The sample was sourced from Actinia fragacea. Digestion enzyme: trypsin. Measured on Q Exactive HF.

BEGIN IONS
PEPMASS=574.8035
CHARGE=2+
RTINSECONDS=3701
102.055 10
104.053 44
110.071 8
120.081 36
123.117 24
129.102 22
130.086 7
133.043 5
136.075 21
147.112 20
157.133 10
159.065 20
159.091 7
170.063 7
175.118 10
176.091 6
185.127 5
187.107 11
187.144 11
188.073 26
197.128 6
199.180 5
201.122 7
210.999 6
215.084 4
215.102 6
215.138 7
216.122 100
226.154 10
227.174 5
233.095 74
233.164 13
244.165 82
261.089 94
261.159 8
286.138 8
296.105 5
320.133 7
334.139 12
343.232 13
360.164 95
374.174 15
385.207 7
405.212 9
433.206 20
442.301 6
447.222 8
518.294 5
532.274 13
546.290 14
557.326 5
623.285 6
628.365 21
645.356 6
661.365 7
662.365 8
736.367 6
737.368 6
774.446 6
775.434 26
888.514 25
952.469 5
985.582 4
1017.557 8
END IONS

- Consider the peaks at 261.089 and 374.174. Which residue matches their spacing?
  That is a gap of 113.085, so it matches leucine or isoleucine (L/I) (residue mass 113.084).

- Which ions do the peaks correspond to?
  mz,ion
147.11,y1 +K
244.17,y2 +P
343.23,y3 +V
442.30,y4 +V
557.33,y5 +D
628.37,y6 +A
775.43,y7 +F
888.51,y8 +L
1017.56,y9 +E
261.09,b2 +ME
374.17,b3 +L
129.10,y1-H2O
130.09,y1-NH3
226.15,y2-H2O
233.10,a2
187.11,int. DV-CO
197.13,int. VP
215.10,int. DV
233.16,int. LF-CO
261.16,int. LF
286.14,int. ADV
334.14,int. FAD
385.21,int. ADVV
433.21,int. FADV
447.22,int. LFAD
102.06,immonium E
104.05,immonium M
120.08,immonium F

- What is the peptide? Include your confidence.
  MELFADVVPK
Estimated probability: 0.99
Likely interfering peptide: LNSGHNIPLLGLGTWK, charge 3, m/z 573.99; its peaks: b6 623.29, y6 661.37, b7 736.37, y7 774.45